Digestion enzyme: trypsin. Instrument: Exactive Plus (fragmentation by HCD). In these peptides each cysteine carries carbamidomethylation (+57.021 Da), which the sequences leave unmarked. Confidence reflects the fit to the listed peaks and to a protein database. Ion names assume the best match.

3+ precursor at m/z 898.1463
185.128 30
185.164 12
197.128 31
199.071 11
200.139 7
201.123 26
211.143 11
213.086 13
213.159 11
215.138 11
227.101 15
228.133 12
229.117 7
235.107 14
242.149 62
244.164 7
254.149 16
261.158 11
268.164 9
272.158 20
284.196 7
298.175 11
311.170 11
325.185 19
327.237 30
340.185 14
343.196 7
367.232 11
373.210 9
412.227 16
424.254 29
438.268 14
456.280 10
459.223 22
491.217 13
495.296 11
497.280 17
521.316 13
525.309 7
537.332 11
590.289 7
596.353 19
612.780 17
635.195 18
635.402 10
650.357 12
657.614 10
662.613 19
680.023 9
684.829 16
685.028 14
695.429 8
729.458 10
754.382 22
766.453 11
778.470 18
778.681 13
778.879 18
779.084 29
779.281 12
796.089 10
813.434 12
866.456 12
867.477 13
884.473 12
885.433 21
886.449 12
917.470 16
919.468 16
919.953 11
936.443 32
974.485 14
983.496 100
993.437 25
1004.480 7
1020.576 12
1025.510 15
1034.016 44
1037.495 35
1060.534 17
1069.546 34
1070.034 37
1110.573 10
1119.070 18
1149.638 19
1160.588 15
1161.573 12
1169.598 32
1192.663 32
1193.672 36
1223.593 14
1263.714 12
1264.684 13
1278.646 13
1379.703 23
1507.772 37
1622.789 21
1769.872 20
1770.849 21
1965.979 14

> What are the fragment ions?
521.316 y4, 261.158 y4^2, 650.357 y5 +E, 1020.576 y8 +EIK, 1149.638 y9 +E, 1278.646 y10 +E, 1379.703 y11 +T, 1507.772 y13 +GA, 754.382 y13^2, 1622.789 y14 +D, 1769.872 y15 +F, 885.433 y15^2, 1965.979 y17 +PV, 983.496 y17^2, 1034.016 y18^2 +T, 1069.546 y19^2 +A, 1119.070 y20^2 +V, 1169.598 y21^2 +T, 185.128 b2 +AL, 242.149 b3 +G, 456.280 b5 +IT, 974.485 y17-H2O^2, 1025.510 y18-NH3^2, 1060.534 y19-H2O^2, 1110.573 y20-NH3^2, 1160.588 y21-H2O^2, 438.268 b5-H2O, 537.332 b6-H2O, 254.149 internal-GIT-H2O, 272.158 internal-GIT, 284.196 internal-LGI, 298.175 internal-TPV, 373.210 internal-TVAT, 459.223 internal-PVFD

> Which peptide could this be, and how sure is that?
ALGITVATPVFDGATEEEIKEAFRK 99%

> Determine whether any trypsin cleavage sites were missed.
Missed cleavages: 2; C-terminal to K20 and R24.

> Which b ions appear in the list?
b2, b3 and b5.

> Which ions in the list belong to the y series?
y4, y5, y8, y9, y10, y11, y13, y14, y15, y17, y18, y19, y20 and y21.

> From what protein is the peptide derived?
DNA-directed RNA polymerase subunit beta (rpoB, Q2RFN9), residues 894 to 918; the same sequence is also encoded elsewhere (other genes: 1).